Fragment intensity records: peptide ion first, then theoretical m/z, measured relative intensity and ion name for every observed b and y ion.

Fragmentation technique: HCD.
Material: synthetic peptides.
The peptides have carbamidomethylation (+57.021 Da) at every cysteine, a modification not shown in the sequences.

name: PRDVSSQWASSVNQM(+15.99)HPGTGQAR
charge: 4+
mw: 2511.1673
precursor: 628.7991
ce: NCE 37
masses: [175.119,234.632,246.156,254.161,278.148,321.664,343.683,369.188,385.693,412.212,431.236,468.257,478.733,485.730,514.251,532.284,549.759,555.289,557.767,589.305,601.283,606.781,642.321,656.315,686.358,699.831,743.347,770.379,778.865,823.417,956.458,970.452,1027.496,1212.554]
heights: [46,1,2,5,4,2,3,6,4,4,6,5,7,4,7,4,3,12,4,12,2,15,16,7,100,8,20,73,9,22,5,3,3,2]
assignment: ["y1","b4^2+","y2","b2","b5^2+","b6^2+","y7^2+","b3","b7^2+","y8^2+","y4","b4","b8^2+","y9^2+","b9^2+","y5","y10^2+","b5","b10^2+","y6","b11^2+","y11^2+","b6","y12^2+","y7","y13^2+","y14^2+","b7","y15^2+","y8","b8","y9","b9","y11"]

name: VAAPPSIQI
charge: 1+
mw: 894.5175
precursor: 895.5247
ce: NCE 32
masses: [171.113,242.150,260.160,339.203,373.245,436.255,460.277,523.287,557.329,636.372,654.382,725.419,764.430]
heights: [2,7,3,2,1,1,1,15,11,9,100,3,2]
assignment: ["b2","b3","y2","b4","y3","b5","y4","b6","y5","b7","y6","y7","b8"]

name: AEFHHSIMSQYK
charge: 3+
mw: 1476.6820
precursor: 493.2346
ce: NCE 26
masses: [147.113,201.087,263.137,310.176,311.640,328.657,348.155,355.156,385.199,411.698,428.715,477.219,485.214,497.245,520.735,525.267,565.774,584.764,622.273,639.308,656.307,666.296,703.830,709.305,769.391,822.389,856.423,953.430,993.482,1040.462,1168.520]
heights: [9,36,1,11,4,3,1,13,2,11,1,5,5,21,2,28,33,4,14,100,59,2,32,13,10,5,18,2,25,1,1]
assignment: ["y1","b2","y4^2+","y2","b5^2+","y5^2+","b3","b6^2+","y6^2+","b7^2+","y7^2+","b8^2+","b4","y8^2+","b9^2+","y4","y9^2+","b10^2+","b5","y10^2+","y5","b11^2+","y11^2+","b6","y6","b7","y7","b8","y8","b9","b10"]

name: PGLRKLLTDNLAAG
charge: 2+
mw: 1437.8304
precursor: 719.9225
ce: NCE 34
masses: [147.076,155.081,218.114,268.166,389.769,424.267,440.292,497.806,552.362,554.827,611.369,646.888,665.446,682.406,778.530,879.577,994.604,1108.647,1171.679,1221.731,1292.769]
heights: [14,14,10,6,10,17,21,41,13,92,92,100,28,32,34,11,35,32,3,8,2]
assignment: ["y2","b2","y3","b3","b7^2+","b4","b8^2+","b9^2+","b5","b10^2+","b11^2+","b12^2+","b6","b13^2+","b7","b8","b9","b10","y11","b11","b12"]

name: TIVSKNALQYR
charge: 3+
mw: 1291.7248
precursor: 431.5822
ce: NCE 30
masses: [175.119,215.139,338.182,446.754,466.241,490.270,539.804,579.325,596.346,650.362,714.414,764.405,892.500,979.532]
heights: [18,36,15,34,34,52,44,31,4,48,2,100,15,13]
assignment: ["y1","b2","y2","y7^2+","y3","y8^2+","y9^2+","y4","y10^2+","y5","b7","y6","y7","y8"]

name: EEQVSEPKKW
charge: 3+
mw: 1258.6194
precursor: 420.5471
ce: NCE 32
masses: [205.097,259.092,279.674,333.192,387.711,437.245,461.287,558.340,687.382,774.414,873.483]
heights: [18,3,42,42,49,15,12,100,9,27,5]
assignment: ["y1","b2","y4^2+","y2","y6^2+","y7^2+","y3","y4","y5","y6","y7"]